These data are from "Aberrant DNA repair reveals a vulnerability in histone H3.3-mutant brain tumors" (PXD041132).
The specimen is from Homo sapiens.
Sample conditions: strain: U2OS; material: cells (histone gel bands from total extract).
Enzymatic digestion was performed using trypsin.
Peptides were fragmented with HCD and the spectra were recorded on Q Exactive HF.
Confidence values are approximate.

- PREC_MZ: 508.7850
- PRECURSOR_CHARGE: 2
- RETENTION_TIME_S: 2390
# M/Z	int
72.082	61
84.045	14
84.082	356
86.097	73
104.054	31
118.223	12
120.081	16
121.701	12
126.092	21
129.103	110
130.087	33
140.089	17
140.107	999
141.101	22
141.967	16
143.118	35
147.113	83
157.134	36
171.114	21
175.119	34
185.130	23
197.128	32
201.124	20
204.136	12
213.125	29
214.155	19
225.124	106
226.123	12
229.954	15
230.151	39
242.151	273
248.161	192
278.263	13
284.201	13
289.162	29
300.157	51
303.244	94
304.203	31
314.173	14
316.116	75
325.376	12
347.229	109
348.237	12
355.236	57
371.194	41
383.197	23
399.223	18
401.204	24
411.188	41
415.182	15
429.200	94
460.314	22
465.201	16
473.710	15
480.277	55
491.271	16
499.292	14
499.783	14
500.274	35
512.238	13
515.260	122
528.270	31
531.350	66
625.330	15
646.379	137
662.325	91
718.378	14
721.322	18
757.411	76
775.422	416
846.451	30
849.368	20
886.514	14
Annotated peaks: 72.082 imm. V, 84.045 imm. E-H2O, 84.082 imm. K-NH3, 86.097 imm. L/I, 129.103 y1-H2O, 130.087 y1-NH3, 147.113 y1, 214.155 a2, 225.124 b2-NH3, 230.151 y2-H2O, 242.151 b2, 248.161 y2, 300.157 int. DAL, 316.116 int. EDA, 347.229 y3, 371.194 b3, 399.223 int. DALV, 411.188 int. K(prop)ED-H2O, 429.200 int. K(prop)ED, 460.314 y4, 480.277 y8++, 499.783 prec-H2O++, 500.274 prec-NH3++, 531.350 y5, 646.379 y6, 757.411 y7-H2O, 775.422 y7
Rank 1: GK(prop)EDALVTK (confidence 90%)
PTMs: propionylation on K2
Formula: C44H77N11O16
Theoretical neutral mass: 1015.5550 Da
Error: +0.5 ppm
Protein match: rRNA 2'-O-methyltransferase fibrillarin (FBL, P22087)
Residues: 101-109
Order not shown by the fragments: none